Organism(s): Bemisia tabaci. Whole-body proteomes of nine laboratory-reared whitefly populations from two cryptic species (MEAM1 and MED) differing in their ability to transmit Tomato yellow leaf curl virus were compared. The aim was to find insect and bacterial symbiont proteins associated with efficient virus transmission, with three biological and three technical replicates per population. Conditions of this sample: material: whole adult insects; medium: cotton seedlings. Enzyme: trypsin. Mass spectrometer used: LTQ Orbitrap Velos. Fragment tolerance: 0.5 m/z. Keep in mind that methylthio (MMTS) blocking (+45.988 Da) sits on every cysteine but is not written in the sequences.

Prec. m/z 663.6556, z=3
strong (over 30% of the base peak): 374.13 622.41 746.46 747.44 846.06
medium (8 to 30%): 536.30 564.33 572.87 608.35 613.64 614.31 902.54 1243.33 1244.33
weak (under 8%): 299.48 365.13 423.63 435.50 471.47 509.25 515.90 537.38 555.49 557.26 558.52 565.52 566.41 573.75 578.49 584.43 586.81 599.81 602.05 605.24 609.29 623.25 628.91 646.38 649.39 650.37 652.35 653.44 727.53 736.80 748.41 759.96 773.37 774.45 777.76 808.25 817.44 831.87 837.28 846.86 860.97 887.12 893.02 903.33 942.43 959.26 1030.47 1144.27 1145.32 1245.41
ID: ANIGDCHAMGQVPITFIR (confidence 0.99)
Elemental formula: C85H137N25O24S3
Calculated mass: 1987.9430 Da
Mass error: +1.0 ppm
Matched intensity: 72%
Backbone bonds with an ion: 9 of 17
Protein match: alanine transaminase (BEMITA_LOCUS6009, A0A9P0A6W7)
Residues: 103-120
Protein's organism: Bemisia tabaci
Peak identities: y4 (536.30), y5 (649.39), y6 (746.46), y6^2+ (374.13), y13^2+ (759.96), y14^2+ (817.44), y15^2+ (846.06), y16^2+ (902.54), b9 (959.26), b11 (1144.27), b11^2+ (572.87), b12 (1243.33), b12^2+ (622.41), b14^2+ (727.53), b12-H2O^2+ or b12-NH3^2+ (613.64), y4 M+1 (537.38), y5 M+1 (650.37), y6 M+1 (747.44), b11 M+1 (1145.32), b12 M+1 (1244.33)